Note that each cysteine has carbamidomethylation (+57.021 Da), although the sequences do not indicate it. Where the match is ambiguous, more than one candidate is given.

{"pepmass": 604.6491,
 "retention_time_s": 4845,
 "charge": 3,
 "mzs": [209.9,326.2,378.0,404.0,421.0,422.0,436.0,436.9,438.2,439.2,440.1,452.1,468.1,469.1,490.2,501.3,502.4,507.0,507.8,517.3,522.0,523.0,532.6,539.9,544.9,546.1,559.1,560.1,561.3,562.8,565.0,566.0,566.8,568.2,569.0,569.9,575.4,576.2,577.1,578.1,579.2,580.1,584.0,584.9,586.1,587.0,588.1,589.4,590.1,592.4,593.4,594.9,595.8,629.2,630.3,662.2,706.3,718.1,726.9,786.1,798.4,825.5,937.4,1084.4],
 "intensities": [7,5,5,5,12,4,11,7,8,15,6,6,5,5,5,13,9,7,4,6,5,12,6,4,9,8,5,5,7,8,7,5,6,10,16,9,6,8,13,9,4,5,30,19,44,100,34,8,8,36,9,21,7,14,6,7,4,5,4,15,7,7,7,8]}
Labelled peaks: 501.3 y4; 629.2 y5 +Q; 438.2 y7++ +FV; 786.1 y13++; 452.1 b5; 937.4 b9; 1084.4 b10 +F; 592.4 b11++ +V; 798.4 b14++ +QFH; 630.3 y5 isotope
Peptide: AGLPLQDLEFVQFHPT
Reliability: 0.90
Could also be: nothing close
PTMs: none
Calculated monoisotopic mass: 1810.9254 Da
Precursor error: +0.0 ppm
Matched intensity: 17%
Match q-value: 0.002
Precursor neutral mass: 1810.925 Da

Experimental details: Digestion was done with trypsin. MS2 fragmentation method: CID. Fragment masses are of low resolution, good to about 0.5 m/z.